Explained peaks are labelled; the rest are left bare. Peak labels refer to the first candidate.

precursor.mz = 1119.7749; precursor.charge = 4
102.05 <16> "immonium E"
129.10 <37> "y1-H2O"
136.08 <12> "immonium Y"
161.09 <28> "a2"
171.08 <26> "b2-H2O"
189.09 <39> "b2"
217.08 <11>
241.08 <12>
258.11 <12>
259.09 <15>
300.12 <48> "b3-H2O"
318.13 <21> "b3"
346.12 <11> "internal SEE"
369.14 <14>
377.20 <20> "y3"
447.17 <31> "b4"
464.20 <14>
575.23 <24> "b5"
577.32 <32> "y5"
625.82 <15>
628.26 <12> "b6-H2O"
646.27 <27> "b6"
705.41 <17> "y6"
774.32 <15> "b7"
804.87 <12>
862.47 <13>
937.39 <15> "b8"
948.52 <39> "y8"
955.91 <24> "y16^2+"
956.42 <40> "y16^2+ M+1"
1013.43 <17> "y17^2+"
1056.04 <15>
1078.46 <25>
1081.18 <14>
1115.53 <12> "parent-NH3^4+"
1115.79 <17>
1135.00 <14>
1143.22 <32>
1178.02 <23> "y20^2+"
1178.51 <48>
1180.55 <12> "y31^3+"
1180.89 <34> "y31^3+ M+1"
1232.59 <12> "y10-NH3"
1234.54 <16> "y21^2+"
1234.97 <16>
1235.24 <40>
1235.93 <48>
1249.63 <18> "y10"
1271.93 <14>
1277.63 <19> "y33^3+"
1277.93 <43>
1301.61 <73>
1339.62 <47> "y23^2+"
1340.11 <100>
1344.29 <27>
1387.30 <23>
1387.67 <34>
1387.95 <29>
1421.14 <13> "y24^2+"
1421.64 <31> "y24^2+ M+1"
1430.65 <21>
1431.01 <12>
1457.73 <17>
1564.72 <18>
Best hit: TSEEQAQYLADLSAKYPIISIEDGMDENDWDGWKSLTEK
Reliability: high
Modified residues: none
Chemical formula: C196H295N47O71S
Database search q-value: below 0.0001
From protein: Enolase (eno, F0RF21)
Location: 268-306
Order not fixed by the main ion series: T1-S2, L9-K15, P17-I18, S20-E22, G24-D29, W30-D31, G32-W33, S35-L36, T37-K39

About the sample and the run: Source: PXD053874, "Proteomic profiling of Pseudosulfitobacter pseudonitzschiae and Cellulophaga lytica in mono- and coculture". Organisms in this study: Cellulophaga lytica and Pseudosulfitobacter pseudonitzschiae. Sample details: material: cells from agar colonies; medium: RMAR agar (1.2% agar). Proteolysis: trypsin. Setup: Orbitrap Exploris 480, HCD.